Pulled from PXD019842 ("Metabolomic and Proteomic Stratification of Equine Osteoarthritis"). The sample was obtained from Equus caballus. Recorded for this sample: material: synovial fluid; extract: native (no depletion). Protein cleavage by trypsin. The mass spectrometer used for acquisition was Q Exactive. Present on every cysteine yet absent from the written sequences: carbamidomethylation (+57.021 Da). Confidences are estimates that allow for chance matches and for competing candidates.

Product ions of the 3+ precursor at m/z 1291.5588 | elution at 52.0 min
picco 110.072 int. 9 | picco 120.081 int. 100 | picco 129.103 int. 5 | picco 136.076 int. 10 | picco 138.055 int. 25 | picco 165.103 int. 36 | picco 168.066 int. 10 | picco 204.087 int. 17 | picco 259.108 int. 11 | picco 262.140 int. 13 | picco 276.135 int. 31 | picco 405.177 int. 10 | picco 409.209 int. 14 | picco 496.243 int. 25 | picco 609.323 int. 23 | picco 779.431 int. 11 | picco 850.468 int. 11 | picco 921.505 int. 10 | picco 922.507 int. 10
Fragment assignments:
262.140 → y2 +DK
409.209 → y3 +F
496.243 → y4 +S
609.323 → y5 +L
779.431 → y7 +GI
850.468 → y8 +A
921.505 → y9 +A
276.135 → b2 +FQ
405.177 → b3 +E
129.103 → y1-18
259.108 → b2-17
110.072 → imm(H)
120.081 → imm(F)
136.076 → imm(Y)
922.507 → y9+i
ID: FQEDTCYGDAGSAFVIHDEEDDTWYAAGILSFDK - 0.90
Mods: only the fixed ones; Molecular formula: C172H238N40O61S; Calculated mass: 3871.6472 Da; Mass error: +1.9 ppm; Intensity explained: 77%; Cleavages seen: 9 of 33; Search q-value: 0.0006; Species: Equus caballus; Stretches of unproven order: F1-Q2, D4-Y25, G28-I29, D33-K34